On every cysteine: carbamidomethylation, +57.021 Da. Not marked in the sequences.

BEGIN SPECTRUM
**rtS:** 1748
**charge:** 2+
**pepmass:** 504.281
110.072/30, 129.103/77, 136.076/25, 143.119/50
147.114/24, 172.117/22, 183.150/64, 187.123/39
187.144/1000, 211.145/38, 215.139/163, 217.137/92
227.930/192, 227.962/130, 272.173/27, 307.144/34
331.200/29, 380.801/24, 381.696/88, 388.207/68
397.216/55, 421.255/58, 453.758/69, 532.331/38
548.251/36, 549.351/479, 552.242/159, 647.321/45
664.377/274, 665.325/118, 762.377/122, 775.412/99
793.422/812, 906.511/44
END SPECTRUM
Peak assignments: y1 (147.114), y4 (549.351), y5 (664.377), y6 (793.422), y6++ (397.216), y7 (906.511), y7++ (453.758), b2 (215.139), b6 (762.377), b6++ (381.696), y1-H2O (129.103), y4-NH3 (532.331), y6-H2O (775.412), y6-H2O++ (388.207), a2 (187.144), internal-EDFR (548.251)
Possible peptides: {"TLEDFRVK": 0.99}
Modified residues: none; Elemental formula: C45H74N12O14; Theoretical neutral mass: 1006.5447 Da; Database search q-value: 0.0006

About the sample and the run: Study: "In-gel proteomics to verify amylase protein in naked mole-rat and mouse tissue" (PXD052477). Species in the dataset: Mus musculus and Heterocephalus glaber. The sample: extract: in-gel tryptic digest. The protease here was trypsin. MS instrument: Orbitrap Exploris 480 | fragmentation: HCD.